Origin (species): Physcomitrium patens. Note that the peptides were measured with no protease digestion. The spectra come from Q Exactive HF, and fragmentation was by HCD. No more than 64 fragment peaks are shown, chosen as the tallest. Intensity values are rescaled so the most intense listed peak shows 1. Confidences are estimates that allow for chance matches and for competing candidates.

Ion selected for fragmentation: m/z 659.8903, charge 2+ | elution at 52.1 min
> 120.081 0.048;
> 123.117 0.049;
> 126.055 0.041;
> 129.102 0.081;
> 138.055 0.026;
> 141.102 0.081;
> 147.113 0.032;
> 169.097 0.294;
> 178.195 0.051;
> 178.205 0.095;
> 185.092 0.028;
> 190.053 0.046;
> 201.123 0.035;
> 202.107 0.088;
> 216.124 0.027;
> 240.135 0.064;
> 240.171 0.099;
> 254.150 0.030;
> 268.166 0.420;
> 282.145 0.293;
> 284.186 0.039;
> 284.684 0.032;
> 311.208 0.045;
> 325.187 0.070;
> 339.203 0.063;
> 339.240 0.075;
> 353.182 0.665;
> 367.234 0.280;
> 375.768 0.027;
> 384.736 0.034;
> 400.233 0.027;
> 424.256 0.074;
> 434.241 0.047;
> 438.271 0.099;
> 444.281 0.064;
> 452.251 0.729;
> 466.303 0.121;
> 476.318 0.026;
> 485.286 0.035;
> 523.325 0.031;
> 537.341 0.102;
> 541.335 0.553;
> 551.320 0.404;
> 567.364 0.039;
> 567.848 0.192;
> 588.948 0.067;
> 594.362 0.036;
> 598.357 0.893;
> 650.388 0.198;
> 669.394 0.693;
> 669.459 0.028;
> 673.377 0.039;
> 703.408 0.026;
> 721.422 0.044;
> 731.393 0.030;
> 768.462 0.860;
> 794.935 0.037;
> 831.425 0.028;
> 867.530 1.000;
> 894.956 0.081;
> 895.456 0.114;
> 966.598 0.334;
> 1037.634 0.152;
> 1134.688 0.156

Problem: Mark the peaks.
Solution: 147.11: y1+ +K, 444.28: y4+ +PSI, 541.34: y5+ +P, 598.36: y6+ +G, 669.39: y7+ +A, 768.46: y8+ +V, 384.74: y8++, 867.53: y9+ +V, 966.60: y10+ +V, 1037.63: y11+ +A, 1134.69: y12+ +P, 567.85: y12++, 185.09: b2+ +[Acetyl]-AA, 282.15: b3+ +P, 353.18: b4+ +A, 452.25: b5+ +V, 551.32: b6+ +V, 650.39: b7+ +V, 721.42: b8+ +A, 129.10: y1-H2O+, 523.33: y5-H2O+, 594.36: y13-H2O++, 434.24: b5-H2O+, 703.41: b8-H2O+, 254.15: a3+, 325.19: a4+, 424.26: a5+, 141.10: AP-CO internal, 169.10: AP internal, 201.12: SI internal, 240.14: APA internal, 268.17: PAV internal, 339.20: APAV internal, 367.23: PAVV internal, 466.30: PAVVV internal, 537.34: PAVVVA internal

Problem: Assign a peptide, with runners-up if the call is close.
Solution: [Acetyl]-AAPAVVVAGPPSIK
P(correct): 0.99
Other possibilities: none

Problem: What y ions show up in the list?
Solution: y1, y4, y5, y6, y7, y8, y9, y10, y11 and y12.